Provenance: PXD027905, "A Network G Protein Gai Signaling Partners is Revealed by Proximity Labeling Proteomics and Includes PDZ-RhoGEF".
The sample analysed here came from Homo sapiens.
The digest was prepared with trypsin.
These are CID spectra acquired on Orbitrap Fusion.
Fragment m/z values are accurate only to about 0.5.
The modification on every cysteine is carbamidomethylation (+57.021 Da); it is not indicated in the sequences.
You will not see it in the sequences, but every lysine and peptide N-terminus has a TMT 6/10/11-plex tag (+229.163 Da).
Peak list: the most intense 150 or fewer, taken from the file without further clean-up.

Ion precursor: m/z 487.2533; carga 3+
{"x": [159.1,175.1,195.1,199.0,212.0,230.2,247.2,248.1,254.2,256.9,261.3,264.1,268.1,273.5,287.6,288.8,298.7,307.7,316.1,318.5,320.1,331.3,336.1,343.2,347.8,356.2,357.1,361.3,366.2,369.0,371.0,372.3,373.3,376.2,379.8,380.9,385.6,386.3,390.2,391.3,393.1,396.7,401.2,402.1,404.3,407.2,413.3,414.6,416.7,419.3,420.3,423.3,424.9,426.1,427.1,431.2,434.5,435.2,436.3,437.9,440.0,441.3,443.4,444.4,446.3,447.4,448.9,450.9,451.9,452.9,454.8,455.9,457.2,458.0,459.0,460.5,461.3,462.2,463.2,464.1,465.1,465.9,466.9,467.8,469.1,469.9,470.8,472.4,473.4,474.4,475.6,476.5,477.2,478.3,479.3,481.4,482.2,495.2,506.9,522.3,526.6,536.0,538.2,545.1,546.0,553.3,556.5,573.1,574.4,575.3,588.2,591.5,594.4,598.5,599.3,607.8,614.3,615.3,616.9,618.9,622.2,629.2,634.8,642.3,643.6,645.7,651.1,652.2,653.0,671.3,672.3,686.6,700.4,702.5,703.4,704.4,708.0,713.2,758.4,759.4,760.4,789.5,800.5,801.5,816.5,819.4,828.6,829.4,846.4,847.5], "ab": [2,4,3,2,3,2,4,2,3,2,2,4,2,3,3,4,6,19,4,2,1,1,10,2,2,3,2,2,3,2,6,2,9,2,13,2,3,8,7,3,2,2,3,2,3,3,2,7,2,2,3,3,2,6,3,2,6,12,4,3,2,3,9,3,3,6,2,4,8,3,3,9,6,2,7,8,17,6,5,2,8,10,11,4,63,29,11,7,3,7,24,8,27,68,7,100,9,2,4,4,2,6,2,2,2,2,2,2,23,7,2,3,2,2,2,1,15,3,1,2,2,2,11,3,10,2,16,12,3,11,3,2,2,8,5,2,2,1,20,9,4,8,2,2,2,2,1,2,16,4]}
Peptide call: SSGLQSGHSSQR
Assignment confidence: 0.99
Other candidates: n/a
Modifications: only the fixed ones
Theoretical neutral mass: 1458.7378 Da
Error: +0.2 ppm
Cleavages seen: 9 of 11
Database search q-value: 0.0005
Protein: AF4/FMR2 family member 4 (AFF4, Q9UHB7)
Protein's organism: Homo sapiens
Residues whose order the peaks leave open: S1-S2, S10-Q11
Fragment assignments:
y_1	175.1
y_5(2+)	307.7
y_6(2+)	336.1
y_3-NH3	373.3
y_7(2+)	379.8
b_6-H2O(2+) or b_2-H2O	386.3
y_3	390.2
b_2	404.3
b_3	461.3
b_3 isotope	462.2
y_4	477.2
prec-H2O(3+)	481.4
b_4	574.4
b_4 isotope	575.3
y_5	614.3
y_5 isotope	615.3
b_11(2+)	643.6
y_6	671.3
y_6 isotope	672.3
y_7	758.4
y_7 isotope	759.4
b_6	789.5
b_7	846.4
b_7 isotope	847.5